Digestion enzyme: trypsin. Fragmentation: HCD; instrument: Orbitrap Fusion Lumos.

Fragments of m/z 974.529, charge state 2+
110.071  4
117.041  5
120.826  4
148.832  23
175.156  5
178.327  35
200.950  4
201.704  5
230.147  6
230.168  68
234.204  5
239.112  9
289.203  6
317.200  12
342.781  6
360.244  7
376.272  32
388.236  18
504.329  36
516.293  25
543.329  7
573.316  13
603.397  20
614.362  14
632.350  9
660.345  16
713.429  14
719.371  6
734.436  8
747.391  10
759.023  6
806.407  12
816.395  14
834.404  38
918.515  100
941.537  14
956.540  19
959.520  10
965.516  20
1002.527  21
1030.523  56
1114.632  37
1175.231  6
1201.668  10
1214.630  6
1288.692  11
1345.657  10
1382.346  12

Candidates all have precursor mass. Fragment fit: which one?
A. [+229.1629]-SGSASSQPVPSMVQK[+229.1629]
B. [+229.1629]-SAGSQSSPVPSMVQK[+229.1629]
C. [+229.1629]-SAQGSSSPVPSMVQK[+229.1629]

Result: C, [+229.1629]-SAQGSSSPVPSMVQK[+229.1629]. Matched b and y ions per candidate: 11 for A, 16 for B and 18 for C.

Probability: 99%
Interpreted peaks: 230.168 cleaved tag, 289.203 a1, 317.200 b1, 360.244 a2, 376.272 y1, 388.236 b2, 504.329 y2, 516.293 b3, 573.316 b4, 603.397 y3, 632.350 a5, 660.345 b5, 734.436 y4, 747.391 b6, 816.395 b7-H2O, 834.404 b7, 918.515 y6, 965.516 p-H2O++, 1002.527 a9, 1030.523 b9, 1114.632 y8, 1201.668 y9, 1214.630 b11, 1288.692 y10, 1345.657 b12